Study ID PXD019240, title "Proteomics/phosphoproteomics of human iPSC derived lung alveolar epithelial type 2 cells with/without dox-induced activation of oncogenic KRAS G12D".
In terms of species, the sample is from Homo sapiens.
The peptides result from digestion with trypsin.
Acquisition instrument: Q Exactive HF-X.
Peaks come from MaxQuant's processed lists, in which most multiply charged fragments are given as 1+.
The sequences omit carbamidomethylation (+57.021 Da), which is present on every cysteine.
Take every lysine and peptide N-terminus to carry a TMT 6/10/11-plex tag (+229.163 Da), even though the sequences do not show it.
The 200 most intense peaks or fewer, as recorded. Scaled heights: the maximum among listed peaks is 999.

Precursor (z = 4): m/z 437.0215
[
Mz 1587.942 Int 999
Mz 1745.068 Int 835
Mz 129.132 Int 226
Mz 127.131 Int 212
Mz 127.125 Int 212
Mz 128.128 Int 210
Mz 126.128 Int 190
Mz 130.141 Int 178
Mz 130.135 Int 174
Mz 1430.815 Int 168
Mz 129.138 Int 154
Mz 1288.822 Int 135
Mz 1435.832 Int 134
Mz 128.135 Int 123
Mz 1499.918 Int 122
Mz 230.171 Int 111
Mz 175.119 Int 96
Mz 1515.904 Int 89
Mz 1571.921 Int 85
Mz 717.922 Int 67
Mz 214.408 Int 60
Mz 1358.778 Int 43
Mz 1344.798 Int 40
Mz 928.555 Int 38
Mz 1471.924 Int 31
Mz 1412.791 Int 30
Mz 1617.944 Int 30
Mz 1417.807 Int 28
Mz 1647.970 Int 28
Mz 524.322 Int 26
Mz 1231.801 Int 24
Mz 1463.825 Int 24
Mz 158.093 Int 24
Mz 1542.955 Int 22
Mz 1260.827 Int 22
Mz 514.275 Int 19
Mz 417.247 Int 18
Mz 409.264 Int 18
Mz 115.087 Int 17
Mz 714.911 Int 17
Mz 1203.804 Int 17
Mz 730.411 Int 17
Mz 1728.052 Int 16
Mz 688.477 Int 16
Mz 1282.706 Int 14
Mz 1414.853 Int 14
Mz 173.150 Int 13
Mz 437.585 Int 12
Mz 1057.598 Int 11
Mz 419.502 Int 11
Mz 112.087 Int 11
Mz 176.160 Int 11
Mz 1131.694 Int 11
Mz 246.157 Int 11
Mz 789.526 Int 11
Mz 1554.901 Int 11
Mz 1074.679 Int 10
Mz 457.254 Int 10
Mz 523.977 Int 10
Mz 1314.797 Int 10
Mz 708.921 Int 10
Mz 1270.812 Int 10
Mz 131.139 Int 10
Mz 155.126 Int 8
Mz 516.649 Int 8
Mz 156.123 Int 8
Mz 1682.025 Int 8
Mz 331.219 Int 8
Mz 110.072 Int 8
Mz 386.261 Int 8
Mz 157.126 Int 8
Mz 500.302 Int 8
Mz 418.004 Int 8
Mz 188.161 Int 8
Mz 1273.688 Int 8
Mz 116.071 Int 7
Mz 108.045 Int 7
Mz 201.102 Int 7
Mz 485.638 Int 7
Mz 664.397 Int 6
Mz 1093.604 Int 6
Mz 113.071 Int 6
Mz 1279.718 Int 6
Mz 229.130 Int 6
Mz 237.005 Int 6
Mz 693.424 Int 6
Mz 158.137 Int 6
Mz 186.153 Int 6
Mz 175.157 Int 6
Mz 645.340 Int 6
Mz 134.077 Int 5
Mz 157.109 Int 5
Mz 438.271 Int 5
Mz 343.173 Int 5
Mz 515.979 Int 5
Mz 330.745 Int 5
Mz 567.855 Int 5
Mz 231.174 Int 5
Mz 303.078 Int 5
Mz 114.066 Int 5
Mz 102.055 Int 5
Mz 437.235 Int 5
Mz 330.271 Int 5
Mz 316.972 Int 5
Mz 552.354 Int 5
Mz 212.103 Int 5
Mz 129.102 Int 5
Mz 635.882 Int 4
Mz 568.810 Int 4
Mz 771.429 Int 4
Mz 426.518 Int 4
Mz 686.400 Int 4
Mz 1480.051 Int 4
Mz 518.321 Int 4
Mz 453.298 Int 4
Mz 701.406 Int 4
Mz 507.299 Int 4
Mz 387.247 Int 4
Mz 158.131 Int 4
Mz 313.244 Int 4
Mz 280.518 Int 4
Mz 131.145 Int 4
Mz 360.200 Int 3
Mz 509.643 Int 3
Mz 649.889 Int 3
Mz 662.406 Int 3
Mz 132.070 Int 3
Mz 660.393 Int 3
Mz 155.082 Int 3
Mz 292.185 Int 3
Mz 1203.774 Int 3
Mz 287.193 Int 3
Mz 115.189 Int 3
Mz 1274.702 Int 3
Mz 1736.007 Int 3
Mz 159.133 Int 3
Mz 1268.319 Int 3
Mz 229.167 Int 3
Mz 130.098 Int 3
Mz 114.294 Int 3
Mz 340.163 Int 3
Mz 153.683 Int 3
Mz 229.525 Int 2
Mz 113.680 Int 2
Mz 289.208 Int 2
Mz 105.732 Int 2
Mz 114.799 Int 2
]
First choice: TKEGKGPNAR (firm)
Chemical formula: C67[13C]12H136N19[15N]3O21; Matched intensity: 58%; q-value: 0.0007; From protein: Chromodomain-helicase-DNA-binding protein 4 (CHD4, Q14839); Location: 262-271; Species: Homo sapiens; Observed mass: 1744.057 Da; Residues whose order the peaks leave open: G4-K5
What each peak is: 1745.068 = precursor | 129.132 = reporter | 127.131 = reporter | 127.125 = reporter | 128.128 = reporter | 126.128 = reporter | 130.141 = reporter | 130.135 = reporter | 129.138 = reporter | 1288.822 = b6 | 128.135 = reporter | 1499.918 = b8 | 230.171 = cleaved tag | 175.119 = y1 | 928.555 = y7 | 1471.924 = a8 | 524.322 = b9^3+ | 1231.801 = b5 | 158.093 = y1-17 | 1260.827 = a6 | 514.275 = y5 | 409.264 = b3^2+ | 1203.804 = a5 | 688.477 = b2 | 1414.853 = y9 | 1057.598 = y8 | 112.087 = immonium R-17 | 246.157 = y2 | 789.526 = a3 | 457.254 = y4 | 1270.812 = b6-18 | 131.139 = reporter | 331.219 = b1 | 229.130 = y4^2+ | 157.109 = y1-18 | 343.173 = y3-17 | 231.174 = cleaved tag iso1 | 102.055 = immonium E | 131.145 = reporter | 360.200 = y3